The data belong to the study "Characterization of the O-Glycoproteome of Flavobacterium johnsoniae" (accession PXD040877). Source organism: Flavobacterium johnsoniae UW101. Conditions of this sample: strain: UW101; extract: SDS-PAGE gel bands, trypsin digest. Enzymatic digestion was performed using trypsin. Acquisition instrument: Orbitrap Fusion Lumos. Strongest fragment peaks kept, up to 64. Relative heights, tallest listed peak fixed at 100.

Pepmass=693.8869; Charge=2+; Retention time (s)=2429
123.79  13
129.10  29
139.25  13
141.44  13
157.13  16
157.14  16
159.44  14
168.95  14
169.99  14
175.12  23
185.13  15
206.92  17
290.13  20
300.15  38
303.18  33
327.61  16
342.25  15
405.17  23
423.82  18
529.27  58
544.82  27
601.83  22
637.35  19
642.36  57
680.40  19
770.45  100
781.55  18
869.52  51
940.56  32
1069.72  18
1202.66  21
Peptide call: LADFAVKLPEQR
Certainty: firm, 99%
Alternatives: nothing close
Precursor error: -5.4 ppm
Cleavages seen: 10 of 11
Source protein: Cytochrome c oxidase, subunit III (Fjoh_1660, A5FJD2)
Protein positions: 167-178
Neutral mass: 1385.759 Da
Peptide ends: one end was not made by the enzyme
Order taken from the database: P9-E10
Marked peaks: 157.13 -> a(2) | 175.12 -> y(1) | 185.13 -> b(2) | 300.15 -> b(3) | 303.18 -> y(2) | 405.17 -> internal-ADFA | 529.27 -> y(4) | 601.83 -> y(10)^2 | 637.35 -> y(11)^2 | 642.36 -> y(5) | 770.45 -> y(6) | 869.52 -> y(7) | 940.56 -> y(8)